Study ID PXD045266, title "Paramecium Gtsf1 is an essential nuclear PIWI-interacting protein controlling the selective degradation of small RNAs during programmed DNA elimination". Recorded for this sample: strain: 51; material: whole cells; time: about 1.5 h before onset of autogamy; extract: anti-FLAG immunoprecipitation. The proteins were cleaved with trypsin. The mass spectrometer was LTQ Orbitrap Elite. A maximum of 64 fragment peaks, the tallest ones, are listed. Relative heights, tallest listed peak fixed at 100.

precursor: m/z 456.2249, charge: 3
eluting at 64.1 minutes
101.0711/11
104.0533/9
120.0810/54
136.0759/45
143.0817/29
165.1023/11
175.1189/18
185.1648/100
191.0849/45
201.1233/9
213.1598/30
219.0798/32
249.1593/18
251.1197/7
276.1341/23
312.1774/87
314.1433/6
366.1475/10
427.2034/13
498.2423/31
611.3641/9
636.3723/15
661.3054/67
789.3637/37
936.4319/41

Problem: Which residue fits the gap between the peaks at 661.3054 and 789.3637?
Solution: Subtraction gives 128.0583, which matches the residue mass of glutamine (Q) (128.0586).

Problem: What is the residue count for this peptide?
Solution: The peptide has 11 residues.

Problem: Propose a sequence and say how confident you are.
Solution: VLSMFQYADHR [0.99]

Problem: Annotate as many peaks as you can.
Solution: imm Q = 101.0711, imm M = 104.0533, imm F = 120.0810, imm Y = 136.0759, y1 = 175.1189, a2 = 185.1648, SM-CO internal = 191.0849, LS internal = 201.1233, b2 = 213.1598, SM internal = 219.0798, FQ internal = 276.1341, y2 = 312.1774, SMF internal = 366.1475, y3 = 427.2034, y4 = 498.2423, y5 = 661.3054, y6 = 789.3637, y7 = 936.4319